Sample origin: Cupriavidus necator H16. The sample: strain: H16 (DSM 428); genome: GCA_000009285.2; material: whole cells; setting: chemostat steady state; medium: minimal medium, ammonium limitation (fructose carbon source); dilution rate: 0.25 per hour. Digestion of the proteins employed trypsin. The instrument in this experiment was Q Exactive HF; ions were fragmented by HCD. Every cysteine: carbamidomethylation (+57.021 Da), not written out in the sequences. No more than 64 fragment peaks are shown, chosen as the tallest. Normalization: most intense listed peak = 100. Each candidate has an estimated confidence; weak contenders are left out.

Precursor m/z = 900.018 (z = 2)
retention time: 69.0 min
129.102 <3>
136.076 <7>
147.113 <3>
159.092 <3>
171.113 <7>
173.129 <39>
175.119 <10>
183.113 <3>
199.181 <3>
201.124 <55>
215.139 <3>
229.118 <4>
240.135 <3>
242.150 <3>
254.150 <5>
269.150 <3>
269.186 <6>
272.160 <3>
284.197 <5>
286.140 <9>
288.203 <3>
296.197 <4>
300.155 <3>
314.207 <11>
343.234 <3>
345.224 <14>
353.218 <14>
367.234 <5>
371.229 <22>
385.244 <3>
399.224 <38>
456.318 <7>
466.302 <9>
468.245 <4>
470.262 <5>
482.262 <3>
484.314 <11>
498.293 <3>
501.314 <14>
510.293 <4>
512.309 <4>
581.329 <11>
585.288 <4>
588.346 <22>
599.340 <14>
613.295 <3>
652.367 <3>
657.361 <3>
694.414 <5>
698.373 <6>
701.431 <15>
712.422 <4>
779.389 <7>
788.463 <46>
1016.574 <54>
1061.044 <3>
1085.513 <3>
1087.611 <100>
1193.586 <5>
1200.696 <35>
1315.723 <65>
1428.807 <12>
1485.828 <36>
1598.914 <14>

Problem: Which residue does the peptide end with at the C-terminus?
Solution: The residue is arginine (R).

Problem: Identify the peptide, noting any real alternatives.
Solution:
  TVLGLDIADLSLSGVGLR - 99%

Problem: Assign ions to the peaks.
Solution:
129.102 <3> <?>
136.076 <7> <?>
147.113 <3> <?>
159.092 <3> <?>
171.113 <7> <internal-LG>
173.129 <39> <a2>
175.119 <10> <y1>
183.113 <3> <b2-H2O>
199.181 <3> <?>
201.124 <55> <b2>
215.139 <3> <?>
229.118 <4> <internal-LD>
240.135 <3> <?>
242.150 <3> <?>
254.150 <5> <?>
269.150 <3> <?>
269.186 <6> <?>
272.160 <3> <?>
284.197 <5> <internal-LGL>
286.140 <9> <internal-GLD>
288.203 <3> <y2>
296.197 <4> <b3-H2O>
300.155 <3> <internal-DIA>
314.207 <11> <b3>
343.234 <3> <a4>
345.224 <14> <y3>
353.218 <14> <b4-H2O>
367.234 <5> <?>
371.229 <22> <b4>
385.244 <3> <?>
399.224 <38> <internal-LGLD>
456.318 <7> <a5>
466.302 <9> <b5-H2O>
468.245 <4> <?>
470.262 <5> <?>
482.262 <3> <?>
484.314 <11> <b5>
498.293 <3> <?>
501.314 <14> <y5>
510.293 <4> <?>
512.309 <4> <?>
581.329 <11> <b6-H2O>
585.288 <4> <?>
588.346 <22> <y6>
599.340 <14> <b6>
613.295 <3> <?>
652.367 <3> <?>
657.361 <3> <?>
694.414 <5> <b7-H2O>
698.373 <6> <?>
701.431 <15> <y7>
712.422 <4> <b7>
779.389 <7> <?>
788.463 <46> <y8>
1016.574 <54> <y10>
1061.044 <3> <?>
1085.513 <3> <?>
1087.611 <100> <y11>
1193.586 <5> <?>
1200.696 <35> <y12>
1315.723 <65> <y13>
1428.807 <12> <y14>
1485.828 <36> <y15>
1598.914 <14> <y16>

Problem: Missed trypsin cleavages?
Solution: It has none.

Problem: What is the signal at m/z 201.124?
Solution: m/z 201.124 is identified as b2, representing the first 2 residues (TV), charge 1+.

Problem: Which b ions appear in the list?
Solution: b2, b3, b4, b5, b6 and b7.

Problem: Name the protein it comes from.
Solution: Flagellar brake protein YcgR (ycgR, Q0JY46), residues 192 to 209.